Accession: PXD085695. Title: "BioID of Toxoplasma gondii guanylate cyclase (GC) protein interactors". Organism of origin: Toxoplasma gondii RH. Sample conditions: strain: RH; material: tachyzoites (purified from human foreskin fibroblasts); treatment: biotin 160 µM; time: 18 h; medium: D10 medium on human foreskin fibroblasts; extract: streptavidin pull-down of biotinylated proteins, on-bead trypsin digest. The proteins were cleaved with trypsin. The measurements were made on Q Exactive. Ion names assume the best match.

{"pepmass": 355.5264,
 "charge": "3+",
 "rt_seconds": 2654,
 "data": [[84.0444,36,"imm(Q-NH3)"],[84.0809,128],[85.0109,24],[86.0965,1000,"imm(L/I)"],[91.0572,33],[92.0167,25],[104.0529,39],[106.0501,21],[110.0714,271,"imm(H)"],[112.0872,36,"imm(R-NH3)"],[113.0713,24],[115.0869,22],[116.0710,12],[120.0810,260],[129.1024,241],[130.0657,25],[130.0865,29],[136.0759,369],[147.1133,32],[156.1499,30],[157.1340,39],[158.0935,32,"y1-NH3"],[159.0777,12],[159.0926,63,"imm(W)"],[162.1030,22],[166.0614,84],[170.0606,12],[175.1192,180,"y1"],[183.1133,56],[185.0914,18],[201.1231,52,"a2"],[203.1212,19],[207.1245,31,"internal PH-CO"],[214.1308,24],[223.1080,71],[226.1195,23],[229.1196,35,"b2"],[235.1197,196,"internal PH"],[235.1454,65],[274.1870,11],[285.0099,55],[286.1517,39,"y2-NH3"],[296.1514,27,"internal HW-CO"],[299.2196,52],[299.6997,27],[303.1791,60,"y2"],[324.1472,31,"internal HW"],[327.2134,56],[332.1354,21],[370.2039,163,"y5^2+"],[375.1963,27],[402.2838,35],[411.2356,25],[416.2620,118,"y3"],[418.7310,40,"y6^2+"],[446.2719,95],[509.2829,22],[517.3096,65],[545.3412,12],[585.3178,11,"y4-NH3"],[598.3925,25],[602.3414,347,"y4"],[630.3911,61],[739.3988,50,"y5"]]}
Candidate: IDPHWLQR
Probability: 0.99
Close rivals: n/a
Molecular formula: C49H73N15O12 | Monoisotopic mass: 1063.5563 Da | Precursor mass error: +1.0 ppm | Matched intensity: 55% | Bonds covered: 6 of 7 | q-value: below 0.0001 | Protein match: Putative activating signal cointegrator 1 complex subunit 3 family 1 ASCC3L1 (BN1205_063760, A0A125YK31) | Residues: 266-273 | Protein's organism: Toxoplasma gondii